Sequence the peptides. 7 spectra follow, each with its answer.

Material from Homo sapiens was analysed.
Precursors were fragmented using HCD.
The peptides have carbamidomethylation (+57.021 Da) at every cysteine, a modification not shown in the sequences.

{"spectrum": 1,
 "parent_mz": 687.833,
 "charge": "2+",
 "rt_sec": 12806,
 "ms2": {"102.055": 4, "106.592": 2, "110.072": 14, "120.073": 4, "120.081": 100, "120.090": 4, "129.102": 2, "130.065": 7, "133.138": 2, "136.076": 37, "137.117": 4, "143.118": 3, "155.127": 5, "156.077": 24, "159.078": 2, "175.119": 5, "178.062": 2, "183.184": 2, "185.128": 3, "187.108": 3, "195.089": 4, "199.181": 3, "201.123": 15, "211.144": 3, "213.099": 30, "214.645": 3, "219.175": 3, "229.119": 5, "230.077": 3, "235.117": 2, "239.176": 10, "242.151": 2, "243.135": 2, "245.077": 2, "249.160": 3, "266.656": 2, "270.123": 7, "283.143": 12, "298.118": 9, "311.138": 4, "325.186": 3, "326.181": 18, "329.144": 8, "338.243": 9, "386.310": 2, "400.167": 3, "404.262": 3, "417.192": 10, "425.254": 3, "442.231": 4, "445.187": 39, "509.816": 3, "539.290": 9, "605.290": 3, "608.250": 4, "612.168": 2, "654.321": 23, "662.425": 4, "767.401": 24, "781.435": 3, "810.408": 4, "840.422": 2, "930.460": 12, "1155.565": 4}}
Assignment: (pyro)-QWFYLDNVIGH (prob. 0.99)
Chemical formula: C67H87N15O17
Monoisotopic mass: 1373.6404 Da
Bonds covered: 9 of 10
Observed mass: 1373.651 Da
Peak assignments: 110.072: immonium H, 120.081: immonium F, 136.076: immonium Y, 156.077: y1, 195.089: y2-H2O, 201.123: int. LD-CO, 213.099: y2, 229.119: int. LD, 230.077: int. DN, 270.123: a2, 283.143: int. FY-CO, 298.118: b2, 311.138: int. FY, 326.181: y3, 329.144: int. DNV, 417.192: a3, 425.254: y4, 442.231: int. LDNV, 445.187: b3, 539.290: y5, 608.250: b4, 654.321: y6, 767.401: y7, 930.460: y8

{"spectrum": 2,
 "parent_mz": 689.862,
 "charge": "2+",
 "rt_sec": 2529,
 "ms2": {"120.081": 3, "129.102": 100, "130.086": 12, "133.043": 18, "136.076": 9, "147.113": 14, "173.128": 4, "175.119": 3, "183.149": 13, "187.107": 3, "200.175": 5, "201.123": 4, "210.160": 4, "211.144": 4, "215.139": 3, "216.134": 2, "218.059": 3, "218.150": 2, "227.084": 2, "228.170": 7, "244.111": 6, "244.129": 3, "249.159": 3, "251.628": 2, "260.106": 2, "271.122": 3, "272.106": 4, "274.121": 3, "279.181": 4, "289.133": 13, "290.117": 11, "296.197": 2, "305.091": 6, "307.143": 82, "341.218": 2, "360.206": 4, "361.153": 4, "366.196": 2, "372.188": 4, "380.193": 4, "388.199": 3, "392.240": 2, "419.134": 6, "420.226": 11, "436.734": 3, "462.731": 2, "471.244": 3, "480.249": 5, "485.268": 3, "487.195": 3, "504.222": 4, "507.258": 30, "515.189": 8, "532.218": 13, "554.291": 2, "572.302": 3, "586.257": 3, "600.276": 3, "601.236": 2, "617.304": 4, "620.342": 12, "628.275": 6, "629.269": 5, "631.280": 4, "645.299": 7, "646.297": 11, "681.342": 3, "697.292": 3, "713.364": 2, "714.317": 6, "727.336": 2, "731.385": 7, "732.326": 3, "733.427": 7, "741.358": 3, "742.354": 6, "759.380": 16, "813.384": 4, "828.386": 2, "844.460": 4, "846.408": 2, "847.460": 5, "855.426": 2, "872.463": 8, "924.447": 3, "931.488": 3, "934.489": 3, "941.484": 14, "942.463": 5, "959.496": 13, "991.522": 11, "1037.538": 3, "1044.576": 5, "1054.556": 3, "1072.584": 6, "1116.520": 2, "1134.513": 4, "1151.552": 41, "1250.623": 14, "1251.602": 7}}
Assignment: KVCGSNLLSICK (prob. 0.99)
Chemical formula: C57H103N17O18S2
Monoisotopic mass: 1377.7108 Da
Bonds covered: 9 of 11
Observed mass: 1377.709 Da
Peak assignments: 129.102: y1-H2O, 130.086: y1-NH3, 133.043: immonium C(cam), 147.113: y1, 173.128: int. LS-CO, 200.175: a2, 201.123: int. LS, 210.160: b2-H2O, 211.144: b2-NH3, 218.059: int. CG, 228.170: b2, 260.106: int. VC, 274.121: int. IC, 289.133: y2-H2O, 290.117: y2-NH3, 305.091: int. CGS, 307.143: y2, 341.218: int. NLL, 360.206: a3, 361.153: int. SIC, 372.188: int. GSNL, 380.193: b7^2, 388.199: b3, 419.134: int. CGSN, 420.226: y3, 436.734: b8^2, 471.244: b9-H2O^2, 480.249: b9^2, 507.258: y4, 617.304: y11-NH3^2, 620.342: y5, 629.269: b6-NH3, 646.297: b6, 681.342: precursor-NH3^2, 731.385: a7, 733.427: y6, 742.354: b7-NH3, 759.380: b7, 872.463: b8, 941.484: b9-H2O, 942.463: b9-NH3, 959.496: b9, 991.522: y9, 1072.584: b10, 1151.552: y10, 1250.623: y11

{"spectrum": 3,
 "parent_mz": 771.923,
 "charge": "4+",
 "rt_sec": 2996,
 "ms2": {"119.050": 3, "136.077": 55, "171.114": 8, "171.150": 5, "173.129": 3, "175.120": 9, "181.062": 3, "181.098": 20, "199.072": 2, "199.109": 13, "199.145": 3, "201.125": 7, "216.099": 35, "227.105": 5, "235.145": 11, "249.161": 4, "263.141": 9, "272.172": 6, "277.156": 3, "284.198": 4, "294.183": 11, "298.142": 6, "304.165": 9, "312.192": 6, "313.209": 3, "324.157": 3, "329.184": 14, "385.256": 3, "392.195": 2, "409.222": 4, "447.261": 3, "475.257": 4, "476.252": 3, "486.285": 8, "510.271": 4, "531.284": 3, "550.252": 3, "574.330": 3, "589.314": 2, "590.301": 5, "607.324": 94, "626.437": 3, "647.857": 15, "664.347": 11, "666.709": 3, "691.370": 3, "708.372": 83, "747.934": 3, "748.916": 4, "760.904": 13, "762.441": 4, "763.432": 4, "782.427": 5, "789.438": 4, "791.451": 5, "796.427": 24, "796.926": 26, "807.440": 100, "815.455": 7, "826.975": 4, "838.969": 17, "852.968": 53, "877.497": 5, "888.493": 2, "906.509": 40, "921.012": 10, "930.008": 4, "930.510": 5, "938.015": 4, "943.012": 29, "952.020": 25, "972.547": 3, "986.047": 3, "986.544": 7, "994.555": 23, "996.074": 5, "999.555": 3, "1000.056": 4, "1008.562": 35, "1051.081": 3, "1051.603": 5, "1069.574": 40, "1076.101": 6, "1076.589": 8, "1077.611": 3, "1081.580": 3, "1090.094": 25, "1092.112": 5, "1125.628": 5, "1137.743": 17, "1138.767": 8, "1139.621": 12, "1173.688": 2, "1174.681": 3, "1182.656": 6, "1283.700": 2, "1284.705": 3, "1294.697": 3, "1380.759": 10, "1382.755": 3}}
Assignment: RRPPPAPAQPPEPEALPTIYVVTPTYAR (prob. 0.99)
Chemical formula: C142H222N38O39
Monoisotopic mass: 3083.6556 Da
Bonds covered: 16 of 27
Observed mass: 3083.663 Da
Peak assignments: 136.077: immonium Y, 171.114: int. PT-CO, 171.150: int. VV-CO, 173.129: int. VT-CO, 175.120: y1, 181.098: int. PT-H2O, 199.109: int. PT, 199.145: int. VV, 201.125: int. VT, 227.105: int. PE, 235.145: int. YV-CO, 249.161: int. IY-CO, 263.141: int. YV, 277.156: int. IY, 294.183: int. LPT-H2O, 298.142: int. PEA, 304.165: y5^2, 312.192: int. LPT, 313.209: b2, 324.157: int. PPE, 392.195: y3-NH3, 409.222: y3, 475.257: int. PTIY, 486.285: b9^2, 510.271: y4, 531.284: b15^3, 550.252: int. PPEPE, 574.330: b11-H2O^2, 589.314: y5-H2O, 590.301: y5-NH3, 607.324: y5, 647.857: b12^2, 708.372: y6, 760.904: b14^2, 796.427: b15^2, 796.926: b15^2 isotope, 807.440: y7, 852.968: b16^2, 888.493: y8-H2O, 906.509: y8, 943.012: b18-H2O^2, 952.020: b18^2, 999.555: b19-H2O^2, 1000.056: b19-NH3^2, 1008.562: b19^2, 1069.574: y9, 1081.580: b20-NH3^2, 1090.094: b20^2, 1139.621: b21^2, 1182.656: y10, 1283.700: y11, 1294.697: b12, 1380.759: y12

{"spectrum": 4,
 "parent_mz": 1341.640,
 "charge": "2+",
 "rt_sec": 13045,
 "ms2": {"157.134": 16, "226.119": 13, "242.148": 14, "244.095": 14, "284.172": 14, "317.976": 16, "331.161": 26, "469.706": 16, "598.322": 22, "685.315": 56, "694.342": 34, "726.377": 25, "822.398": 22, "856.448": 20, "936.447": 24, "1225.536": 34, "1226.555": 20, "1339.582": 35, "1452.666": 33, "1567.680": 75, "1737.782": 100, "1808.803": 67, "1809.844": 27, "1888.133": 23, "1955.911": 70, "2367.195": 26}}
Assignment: ALGLDQQFAGLDLNSSDNQSGGSTASK selected as M+1 (prob. 0.90)
Chemical formula: C110H177N33O45
Monoisotopic mass: 2680.2576 Da
Bonds covered: 12 of 26
Observed mass: 2681.265 Da (M+1 peak)
Peak assignments: 157.134: a2, 242.148: b3, 244.095: int. DQ, 598.322: b6, 694.342: y8, 726.377: b7, 822.398: y9, 936.447: y10, 1225.536: y13, 1339.582: y14, 1452.666: y15, 1567.680: y16, 1737.782: y18, 1808.803: y19, 1955.911: y20

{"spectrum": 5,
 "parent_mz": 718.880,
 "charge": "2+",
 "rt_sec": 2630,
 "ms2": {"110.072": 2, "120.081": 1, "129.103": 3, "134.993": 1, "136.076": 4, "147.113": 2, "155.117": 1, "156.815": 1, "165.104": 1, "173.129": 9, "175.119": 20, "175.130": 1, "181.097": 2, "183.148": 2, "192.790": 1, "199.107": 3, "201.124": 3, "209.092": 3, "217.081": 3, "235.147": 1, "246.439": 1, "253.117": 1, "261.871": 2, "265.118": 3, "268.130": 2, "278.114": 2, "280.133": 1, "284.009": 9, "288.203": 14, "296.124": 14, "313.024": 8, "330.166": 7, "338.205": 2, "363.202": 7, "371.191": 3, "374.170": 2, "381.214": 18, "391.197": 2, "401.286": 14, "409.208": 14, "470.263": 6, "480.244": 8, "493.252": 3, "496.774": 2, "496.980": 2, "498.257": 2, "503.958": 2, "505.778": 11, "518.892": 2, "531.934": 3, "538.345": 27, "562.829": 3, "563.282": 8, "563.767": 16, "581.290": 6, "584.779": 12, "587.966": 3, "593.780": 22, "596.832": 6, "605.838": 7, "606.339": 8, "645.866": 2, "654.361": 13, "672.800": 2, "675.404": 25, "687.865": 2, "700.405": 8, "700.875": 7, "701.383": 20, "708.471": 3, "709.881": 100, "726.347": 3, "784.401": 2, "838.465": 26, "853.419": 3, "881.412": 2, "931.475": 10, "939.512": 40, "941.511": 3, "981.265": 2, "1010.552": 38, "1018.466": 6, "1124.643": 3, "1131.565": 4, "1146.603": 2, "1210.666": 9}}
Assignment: EPSLATYHHIIR (prob. 0.90)
Chemical formula: C65H101N19O18
Monoisotopic mass: 1435.7572 Da
Bonds covered: 10 of 11
Observed mass: 1435.745 Da
Peak assignments: 110.072: immonium H, 136.076: immonium Y, 173.129: int. SL-CO, 175.119: y1, 199.107: a2, 201.124: int. SL, 209.092: b2-H2O, 265.118: int. TY, 288.203: y2, 296.124: b3-H2O, 401.286: y3, 409.208: b4-H2O, 470.263: y7^2, 480.244: b5-H2O, 496.774: y8-H2O^2, 498.257: b5, 505.778: y8^2, 538.345: y4, 581.290: b6-H2O, 596.832: y10-H2O^2, 605.838: y10^2, 606.339: y10^2 isotope, 654.361: y11^2, 675.404: y5, 709.881: precursor-H2O^2, 838.465: y6, 881.412: b8-H2O, 939.512: y7, 1010.552: y8, 1018.466: b9-H2O, 1131.565: b10-H2O, 1210.666: y10

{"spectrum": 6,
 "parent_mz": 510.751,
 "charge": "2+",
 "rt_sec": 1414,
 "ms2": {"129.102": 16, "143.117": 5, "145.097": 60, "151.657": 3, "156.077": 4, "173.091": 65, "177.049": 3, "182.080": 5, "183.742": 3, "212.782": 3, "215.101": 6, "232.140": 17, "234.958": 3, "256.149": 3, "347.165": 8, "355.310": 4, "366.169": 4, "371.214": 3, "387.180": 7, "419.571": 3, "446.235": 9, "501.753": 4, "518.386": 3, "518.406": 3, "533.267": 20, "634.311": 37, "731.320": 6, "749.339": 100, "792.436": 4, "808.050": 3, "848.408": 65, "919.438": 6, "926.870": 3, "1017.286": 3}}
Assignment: TAVDTSVDGR (prob. 0.99)
Chemical formula: C40H69N13O18
Monoisotopic mass: 1019.4884 Da
Bonds covered: 8 of 9
Observed mass: 1019.487 Da
Peak assignments: 145.097: a2, 173.091: b2, 215.101: int. VD, 232.140: y2, 347.165: y3, 366.169: y7-H2O^2, 387.180: b4, 446.235: y4, 533.267: y5, 634.311: y6, 731.320: y7-H2O, 749.339: y7, 848.408: y8, 919.438: y9

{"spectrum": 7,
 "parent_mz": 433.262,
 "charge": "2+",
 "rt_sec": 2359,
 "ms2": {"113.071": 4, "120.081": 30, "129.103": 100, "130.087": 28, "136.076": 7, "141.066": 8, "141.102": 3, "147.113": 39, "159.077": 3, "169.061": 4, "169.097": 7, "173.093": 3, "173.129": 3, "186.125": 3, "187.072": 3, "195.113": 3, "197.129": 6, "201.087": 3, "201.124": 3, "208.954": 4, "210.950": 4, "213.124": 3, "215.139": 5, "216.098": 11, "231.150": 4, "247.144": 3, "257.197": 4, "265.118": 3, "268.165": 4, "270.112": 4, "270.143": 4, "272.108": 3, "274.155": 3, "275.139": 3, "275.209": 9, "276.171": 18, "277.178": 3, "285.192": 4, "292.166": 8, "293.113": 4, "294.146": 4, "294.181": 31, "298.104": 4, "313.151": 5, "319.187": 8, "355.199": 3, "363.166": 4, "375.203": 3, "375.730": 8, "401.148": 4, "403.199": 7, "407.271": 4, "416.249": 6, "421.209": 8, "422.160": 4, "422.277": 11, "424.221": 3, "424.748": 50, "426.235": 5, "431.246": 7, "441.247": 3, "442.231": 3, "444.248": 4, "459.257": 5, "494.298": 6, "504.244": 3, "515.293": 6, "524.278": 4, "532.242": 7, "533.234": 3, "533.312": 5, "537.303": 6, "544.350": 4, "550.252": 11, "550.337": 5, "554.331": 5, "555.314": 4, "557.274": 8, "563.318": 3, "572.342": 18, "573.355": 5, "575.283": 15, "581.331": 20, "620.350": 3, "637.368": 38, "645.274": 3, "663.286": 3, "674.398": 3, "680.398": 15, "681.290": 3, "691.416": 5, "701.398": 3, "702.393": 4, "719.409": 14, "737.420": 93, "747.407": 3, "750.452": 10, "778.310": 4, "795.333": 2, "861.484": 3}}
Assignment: KGVSSLFK (prob. 0.99)
Chemical formula: C40H68N10O11
Monoisotopic mass: 864.5069 Da
Bonds covered: 7 of 7
Observed mass: 864.509 Da
Peak assignments: 120.081: immonium F, 129.103: y1-H2O, 130.087: y1-NH3, 147.113: y1, 169.097: b2-NH3, 173.129: int. SL-CO, 186.125: b2, 201.124: int. SL, 257.197: a3, 268.165: b3-NH3, 276.171: y2-H2O, 285.192: b3, 294.181: y2, 355.199: b4-NH3, 424.748: precursor-NH3^2, 441.247: b5-H2O, 442.231: b5-NH3, 459.257: b5, 494.298: y4, 544.350: a6, 554.331: b6-H2O, 555.314: b6-NH3, 563.318: y5-H2O, 572.342: b6, 581.331: y5, 680.398: y6, 691.416: a7, 701.398: b7-H2O, 719.409: b7, 737.420: y7